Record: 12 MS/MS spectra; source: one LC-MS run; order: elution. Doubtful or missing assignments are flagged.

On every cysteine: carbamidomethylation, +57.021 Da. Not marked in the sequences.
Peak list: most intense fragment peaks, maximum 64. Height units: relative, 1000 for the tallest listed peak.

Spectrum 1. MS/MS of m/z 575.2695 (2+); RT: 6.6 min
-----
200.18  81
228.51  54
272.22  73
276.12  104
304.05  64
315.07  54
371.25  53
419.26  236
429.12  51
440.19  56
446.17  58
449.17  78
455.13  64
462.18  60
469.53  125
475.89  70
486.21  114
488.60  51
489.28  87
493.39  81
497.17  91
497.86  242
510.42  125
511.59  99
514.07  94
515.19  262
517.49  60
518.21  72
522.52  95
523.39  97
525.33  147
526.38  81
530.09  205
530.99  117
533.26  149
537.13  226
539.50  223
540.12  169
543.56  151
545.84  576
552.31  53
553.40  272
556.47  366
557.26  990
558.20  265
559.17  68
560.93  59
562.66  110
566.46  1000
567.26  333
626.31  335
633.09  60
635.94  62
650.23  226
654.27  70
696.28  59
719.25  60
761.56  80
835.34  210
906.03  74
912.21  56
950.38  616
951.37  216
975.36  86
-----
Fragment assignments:
566.46,p-H2O++
950.38,y_8
650.23,y_5
537.13,y_4
951.37,y_8 13C
835.34,y_7
975.36,b_9
200.18,b_2
272.22,y_2-H2O
475.89,y_8++
315.07,b_3
Peptide candidates:
1. AKDGQICSDR (confidence 0.99)
Formula: C44H76N16O18S; From protein: Integrin beta-5 (Itgb5, O70309); Residues whose order the peaks leave open: A1-K2, G4-Q5, C7-D9

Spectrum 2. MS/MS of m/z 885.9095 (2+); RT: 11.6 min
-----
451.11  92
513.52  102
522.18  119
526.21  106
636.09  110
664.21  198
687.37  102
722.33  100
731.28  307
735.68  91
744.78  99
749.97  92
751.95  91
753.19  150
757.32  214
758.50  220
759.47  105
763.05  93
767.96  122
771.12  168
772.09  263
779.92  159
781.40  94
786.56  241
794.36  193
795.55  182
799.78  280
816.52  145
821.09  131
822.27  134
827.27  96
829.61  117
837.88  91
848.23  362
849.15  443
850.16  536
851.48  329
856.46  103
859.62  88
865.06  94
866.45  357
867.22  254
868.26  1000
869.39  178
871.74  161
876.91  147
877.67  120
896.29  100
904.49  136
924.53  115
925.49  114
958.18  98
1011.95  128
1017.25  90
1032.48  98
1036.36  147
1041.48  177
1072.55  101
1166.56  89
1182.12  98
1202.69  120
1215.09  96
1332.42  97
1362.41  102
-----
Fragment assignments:
868.26,y_6
851.48,y_6-NH3
731.28,y_5
869.39,y_6 13C
876.91,p-H2O++
829.61,y_13++
1362.41,y_10
722.33,b_7-H2O
Peptide candidates:
1. LAHSAEMYHYQHQR (confidence 0.90)
Formula: C77H111N25O22S; From protein: Neural proliferation differentiation and control protein 1 (Npdc1, Q64322); Residues whose order the peaks leave open: A2-S4, A5-Y8, Y10-R14

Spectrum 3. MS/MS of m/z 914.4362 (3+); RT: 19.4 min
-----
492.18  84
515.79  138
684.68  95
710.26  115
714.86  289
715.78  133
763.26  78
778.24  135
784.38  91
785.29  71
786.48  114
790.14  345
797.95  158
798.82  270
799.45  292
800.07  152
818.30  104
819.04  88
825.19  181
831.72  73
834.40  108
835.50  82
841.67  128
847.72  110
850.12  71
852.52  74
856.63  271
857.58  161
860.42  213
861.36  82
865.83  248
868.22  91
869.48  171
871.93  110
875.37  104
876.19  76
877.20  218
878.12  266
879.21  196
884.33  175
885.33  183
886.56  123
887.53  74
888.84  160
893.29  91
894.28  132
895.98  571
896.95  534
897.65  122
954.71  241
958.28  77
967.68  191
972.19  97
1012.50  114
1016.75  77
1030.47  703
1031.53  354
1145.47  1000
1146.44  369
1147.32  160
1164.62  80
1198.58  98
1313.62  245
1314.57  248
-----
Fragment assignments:
1145.47,b_11
1030.47,y_9 or b_10
1146.44,b_11 13C
790.14,y_15-H2O++
714.86,y_13++
856.63,y_16++ or b_17++
1314.57,y_24++ or y_12-NH3
1313.62,b_13
954.71,y_18++
515.79,b_10++ or y_9++
1012.50,y_9-H2O or b_10-H2O
834.40,b_8
818.30,y_7
Peptide candidates:
1. GGDMSEEKPVDPAPTTVPDGENKKDK (confidence 0.90)
Formula: C114H185N31O45S; From protein: Thioredoxin-related transmembrane protein 2 (Tmx2, Q9D710); Residues whose order the peaks leave open: G1-K8, P9-D11, P12-A13, P14-D19, G20-K26

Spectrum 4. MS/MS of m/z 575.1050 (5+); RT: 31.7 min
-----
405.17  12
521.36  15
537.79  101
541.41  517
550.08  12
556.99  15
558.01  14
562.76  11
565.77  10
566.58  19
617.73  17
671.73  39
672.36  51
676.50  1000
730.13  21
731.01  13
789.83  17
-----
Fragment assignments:
541.41,b_11++
Peptide candidates:
1. AVPLNASKQDGPLPKPHSVSLNDTETR (confidence 0.60)

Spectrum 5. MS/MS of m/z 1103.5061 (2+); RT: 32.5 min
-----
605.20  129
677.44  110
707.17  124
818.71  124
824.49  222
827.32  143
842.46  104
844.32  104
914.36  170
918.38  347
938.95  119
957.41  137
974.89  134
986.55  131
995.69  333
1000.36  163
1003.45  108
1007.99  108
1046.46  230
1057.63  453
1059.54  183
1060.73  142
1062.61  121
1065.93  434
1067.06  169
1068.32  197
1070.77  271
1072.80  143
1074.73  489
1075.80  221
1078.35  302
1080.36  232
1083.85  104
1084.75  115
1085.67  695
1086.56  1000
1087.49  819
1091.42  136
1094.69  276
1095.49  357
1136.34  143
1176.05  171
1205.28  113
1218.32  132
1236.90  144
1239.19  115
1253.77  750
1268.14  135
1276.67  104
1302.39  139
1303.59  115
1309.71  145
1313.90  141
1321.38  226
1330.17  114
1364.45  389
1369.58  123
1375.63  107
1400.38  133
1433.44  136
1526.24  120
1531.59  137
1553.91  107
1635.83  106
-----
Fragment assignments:
1364.45,y_13
1095.49,p-NH3++
1094.69,p-H2O++
824.49,b_7-H2O
1302.39,b_11
605.20,y_6
1303.59,b_11 13C
1635.83,y_15
842.46,b_7
Peptide candidates:
1. QAQQDRDEMAEEVASGNLSK (confidence 0.90)
Formula: C87H144N28O37S; From protein: Myosin-14 (Myh14, Q6URW6); Residues whose order the peaks leave open: Q1-D5, R6-D7, E8-E11, E12-A14, S15-K20

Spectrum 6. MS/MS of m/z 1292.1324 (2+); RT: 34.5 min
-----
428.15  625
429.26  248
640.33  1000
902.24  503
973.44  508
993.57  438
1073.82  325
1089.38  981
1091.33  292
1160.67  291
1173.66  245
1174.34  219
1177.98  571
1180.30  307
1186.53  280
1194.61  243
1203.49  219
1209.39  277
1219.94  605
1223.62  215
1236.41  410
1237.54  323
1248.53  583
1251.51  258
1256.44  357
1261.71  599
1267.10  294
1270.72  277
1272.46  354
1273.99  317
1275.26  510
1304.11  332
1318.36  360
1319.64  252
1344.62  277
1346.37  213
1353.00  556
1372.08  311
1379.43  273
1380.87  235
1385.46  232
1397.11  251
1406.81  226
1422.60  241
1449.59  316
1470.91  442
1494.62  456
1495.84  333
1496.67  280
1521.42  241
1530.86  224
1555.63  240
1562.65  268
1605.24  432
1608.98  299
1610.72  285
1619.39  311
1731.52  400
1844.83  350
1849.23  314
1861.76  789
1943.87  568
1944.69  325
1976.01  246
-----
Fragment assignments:
640.33,y_6
1089.38,b_9
428.15,y_4
1177.98,y_21++
1943.87,b_17
973.44,y_9
902.24,y_8
1494.62,y_14
1844.83,b_16
1944.69,b_17 13C
1610.72,b_14
1319.64,y_12-NH3
429.26,y_4 13C
1976.01,y_18
1173.66,y_11
Peptide candidates:
1. KTHIQDNHDGTYTVAYVPDVPGR (confidence 0.90)
Formula: C113H171N33O37; From protein: Filamin-A (Flna, Q8BTM8); Residues whose order the peaks leave open: K1-T2, H3-Q5, D6-D9, G10-Y12, T13-V14, P18-D19, V20-R23

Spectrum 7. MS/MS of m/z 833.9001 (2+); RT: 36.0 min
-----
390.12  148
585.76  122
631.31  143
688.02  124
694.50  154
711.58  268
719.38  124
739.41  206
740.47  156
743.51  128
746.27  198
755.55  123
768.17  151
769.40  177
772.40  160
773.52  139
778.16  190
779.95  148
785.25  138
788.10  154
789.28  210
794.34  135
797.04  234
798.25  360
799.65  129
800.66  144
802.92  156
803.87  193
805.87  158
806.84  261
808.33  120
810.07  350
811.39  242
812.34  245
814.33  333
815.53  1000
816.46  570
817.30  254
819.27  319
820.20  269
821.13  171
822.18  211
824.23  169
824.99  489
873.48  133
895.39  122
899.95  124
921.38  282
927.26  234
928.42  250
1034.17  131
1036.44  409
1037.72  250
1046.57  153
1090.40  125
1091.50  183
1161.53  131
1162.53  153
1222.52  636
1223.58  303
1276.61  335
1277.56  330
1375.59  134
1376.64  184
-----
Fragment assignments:
1222.52,y_10
824.99,p-H2O++
1036.44,y_9
1223.58,y_10 13C
921.38,y_8
711.58,y_12++
746.27,b_6
631.31,b_5
Peptide candidates:
1. MNAKWDTGENPIYK (confidence 0.90)
Formula: C74H111N19O23S; From protein: Integrin beta-1 (Itgb1, P09055); Residues whose order the peaks leave open: M1-N2, A3-K4, T7-K14

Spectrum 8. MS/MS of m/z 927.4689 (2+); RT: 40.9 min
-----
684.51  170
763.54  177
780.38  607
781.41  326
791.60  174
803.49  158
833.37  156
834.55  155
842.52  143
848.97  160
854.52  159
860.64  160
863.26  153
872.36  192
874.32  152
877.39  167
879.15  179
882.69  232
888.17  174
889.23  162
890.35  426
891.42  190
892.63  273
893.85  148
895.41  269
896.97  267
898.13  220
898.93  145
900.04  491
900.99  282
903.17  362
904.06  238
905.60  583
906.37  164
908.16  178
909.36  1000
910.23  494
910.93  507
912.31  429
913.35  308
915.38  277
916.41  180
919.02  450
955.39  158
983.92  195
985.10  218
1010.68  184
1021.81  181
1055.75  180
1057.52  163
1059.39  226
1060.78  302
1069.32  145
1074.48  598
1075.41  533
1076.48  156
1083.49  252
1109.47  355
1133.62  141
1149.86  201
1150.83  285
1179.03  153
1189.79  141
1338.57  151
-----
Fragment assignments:
780.38,y_7
1074.48,b_10
781.41,y_7 13C
895.41,y_8
872.36,b_8
1057.52,b_10-NH3
854.52,b_8-H2O
Peptide candidates:
1. NRFVGINASDINYSAGR (confidence 0.60)

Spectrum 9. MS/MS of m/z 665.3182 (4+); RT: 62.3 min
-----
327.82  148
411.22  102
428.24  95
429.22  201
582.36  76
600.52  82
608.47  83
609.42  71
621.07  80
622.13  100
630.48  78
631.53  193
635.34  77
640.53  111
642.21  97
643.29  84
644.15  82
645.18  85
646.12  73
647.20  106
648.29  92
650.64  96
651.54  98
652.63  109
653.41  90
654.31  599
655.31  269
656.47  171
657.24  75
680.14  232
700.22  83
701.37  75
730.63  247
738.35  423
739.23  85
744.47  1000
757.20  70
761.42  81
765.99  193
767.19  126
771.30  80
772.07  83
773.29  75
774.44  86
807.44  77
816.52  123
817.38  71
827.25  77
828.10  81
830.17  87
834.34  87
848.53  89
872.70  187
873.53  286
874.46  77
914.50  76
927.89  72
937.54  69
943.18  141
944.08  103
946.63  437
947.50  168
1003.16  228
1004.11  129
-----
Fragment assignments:
654.31,y_6
946.63,b_16++
655.31,y_6 13C
1003.16,b_17++
327.82,y_6++
816.52,b_14++
411.22,y_4-NH3
428.24,y_4
807.44,b_14-H2O++
914.50,y_8
937.54,b_16-H2O++
Peptide candidates:
1. YIVDADDRSGEYSCIFLPEPVGR (confidence 0.90)
Formula: C117H176N30O39S; From protein: Basigin (Bsg, P18572); Residues whose order the peaks leave open: Y1-C14, P18-E19, P20-R23

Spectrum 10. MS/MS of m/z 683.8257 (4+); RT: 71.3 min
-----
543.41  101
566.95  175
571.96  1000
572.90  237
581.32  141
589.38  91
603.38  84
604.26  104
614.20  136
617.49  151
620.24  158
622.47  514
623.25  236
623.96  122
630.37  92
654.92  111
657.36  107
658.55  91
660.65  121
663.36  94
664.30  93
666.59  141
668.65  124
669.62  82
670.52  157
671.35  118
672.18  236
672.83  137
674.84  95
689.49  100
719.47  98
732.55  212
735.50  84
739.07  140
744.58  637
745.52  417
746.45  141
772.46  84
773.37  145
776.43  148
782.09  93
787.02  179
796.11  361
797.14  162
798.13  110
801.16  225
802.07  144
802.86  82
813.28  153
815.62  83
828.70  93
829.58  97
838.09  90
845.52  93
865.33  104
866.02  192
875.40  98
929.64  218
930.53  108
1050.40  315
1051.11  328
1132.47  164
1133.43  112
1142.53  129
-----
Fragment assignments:
571.96,y_10++
744.58,y_13++
622.47,y_11++
796.11,b_16++
801.16,y_14++
929.64,y_16++
1132.47,b_12
776.43,b_9
1142.53,y_10
1133.43,b_12 13C
865.33,y_15++
875.40,b_10
Peptide candidates:
1. EGAFDGAAGVQELMLTGNQLETMHGR (confidence 0.90)
Formula: C114H182N34O40S2; From protein: Slit homolog 3 protein (Slit3, Q9WVB4); Residues whose order the peaks leave open: E1-G9, M14-L15, G17-R26

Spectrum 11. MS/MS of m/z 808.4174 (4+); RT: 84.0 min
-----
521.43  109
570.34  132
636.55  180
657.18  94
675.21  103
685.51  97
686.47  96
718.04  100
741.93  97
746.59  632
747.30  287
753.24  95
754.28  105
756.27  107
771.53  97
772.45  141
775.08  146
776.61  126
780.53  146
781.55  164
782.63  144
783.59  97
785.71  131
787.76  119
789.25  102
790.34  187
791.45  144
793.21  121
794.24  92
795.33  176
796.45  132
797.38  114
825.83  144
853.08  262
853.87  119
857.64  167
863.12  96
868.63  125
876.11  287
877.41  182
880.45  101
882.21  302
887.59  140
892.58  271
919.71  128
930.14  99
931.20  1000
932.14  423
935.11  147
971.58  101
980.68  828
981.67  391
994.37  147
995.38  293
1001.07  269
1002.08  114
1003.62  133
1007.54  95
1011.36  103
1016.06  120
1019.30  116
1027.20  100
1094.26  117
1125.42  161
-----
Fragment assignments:
931.20,y_16++
980.68,y_17++
857.64,y_15++
793.21,y_14++
1094.26,y_19++
675.21,b_6
789.25,b_7
Peptide candidates:
1. ETPFLSNPGTNLVFEDEISALQPEVDKLK (confidence 0.90)
Formula: C145H228N34O49; Residues whose order the peaks leave open: E1-S6, P8-T10, N11-L12, D16-K29

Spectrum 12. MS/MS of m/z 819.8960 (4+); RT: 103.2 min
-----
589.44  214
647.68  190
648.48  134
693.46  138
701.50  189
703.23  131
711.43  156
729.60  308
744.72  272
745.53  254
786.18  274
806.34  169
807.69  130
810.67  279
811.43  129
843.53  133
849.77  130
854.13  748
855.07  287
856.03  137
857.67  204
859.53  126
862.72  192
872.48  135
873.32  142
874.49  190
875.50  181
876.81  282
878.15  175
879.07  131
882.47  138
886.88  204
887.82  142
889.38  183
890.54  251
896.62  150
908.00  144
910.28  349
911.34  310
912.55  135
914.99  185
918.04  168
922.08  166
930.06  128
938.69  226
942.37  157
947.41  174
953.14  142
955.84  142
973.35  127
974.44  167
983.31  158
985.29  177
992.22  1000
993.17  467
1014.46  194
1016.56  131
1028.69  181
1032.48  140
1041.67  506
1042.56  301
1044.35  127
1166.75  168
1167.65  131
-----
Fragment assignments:
992.22,y_16++
854.13,y_14++
1041.67,y_17++
910.28,y_15++
729.60,b_12++
810.67,y_13++
786.18,b_13++
938.69,b_16++
874.49,b_7
1166.75,y_19++
711.43,b_6
1032.48,b_9
Peptide candidates:
1. QINLELYASYVYLSMSCYFDRDDVALK (confidence 0.90)
Formula: C148H222N34O46S2; From protein: Ferritin heavy chain (Fth1, P09528); Residues whose order the peaks leave open: Q1-L6, M15-S16, C17-K27

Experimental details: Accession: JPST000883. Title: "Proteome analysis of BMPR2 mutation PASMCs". The sample was obtained from Mus musculus. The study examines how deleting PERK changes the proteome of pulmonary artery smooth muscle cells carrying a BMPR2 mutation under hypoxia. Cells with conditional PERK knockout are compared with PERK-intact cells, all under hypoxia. The sample: material: pulmonary artery smooth muscle cells; treatment: hypoxia. Proteins were cut into peptides with trypsin. Instrument | Orbitrap Fusion ETD. Fragment tolerance: 0.5 m/z.